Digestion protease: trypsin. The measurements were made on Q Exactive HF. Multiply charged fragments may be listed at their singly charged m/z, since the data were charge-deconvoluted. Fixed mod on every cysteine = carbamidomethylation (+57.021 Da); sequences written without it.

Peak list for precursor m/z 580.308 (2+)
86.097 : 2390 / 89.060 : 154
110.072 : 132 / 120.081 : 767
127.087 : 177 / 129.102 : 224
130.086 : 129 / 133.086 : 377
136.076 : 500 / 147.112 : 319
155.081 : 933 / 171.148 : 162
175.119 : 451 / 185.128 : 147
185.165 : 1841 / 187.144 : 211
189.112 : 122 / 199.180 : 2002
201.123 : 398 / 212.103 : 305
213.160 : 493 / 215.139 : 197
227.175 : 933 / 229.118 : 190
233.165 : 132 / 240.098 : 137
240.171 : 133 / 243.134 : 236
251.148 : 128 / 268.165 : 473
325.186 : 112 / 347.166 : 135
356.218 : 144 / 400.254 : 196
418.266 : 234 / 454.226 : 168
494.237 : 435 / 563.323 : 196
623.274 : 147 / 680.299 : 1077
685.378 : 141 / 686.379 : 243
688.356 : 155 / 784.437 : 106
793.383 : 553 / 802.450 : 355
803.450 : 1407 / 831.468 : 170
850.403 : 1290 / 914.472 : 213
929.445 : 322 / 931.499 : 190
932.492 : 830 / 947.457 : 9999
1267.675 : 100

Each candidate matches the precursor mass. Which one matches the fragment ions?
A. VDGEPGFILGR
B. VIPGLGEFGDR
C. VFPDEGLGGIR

Which one? B, VIPGLGEFGDR.

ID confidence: firm
Peaks accounted for:
86.097: immonium L/I
120.081: immonium F
127.087: internal PG-CO
155.081: internal PG
175.119: y1
185.165: a2
213.160: b2
268.165: internal IPG
325.186: internal PGLG
347.166: y3
454.226: internal PGLGE
494.237: y4
623.274: y5
680.299: y6
793.383: y7
850.403: y8
929.445: y9-H2O
947.457: y9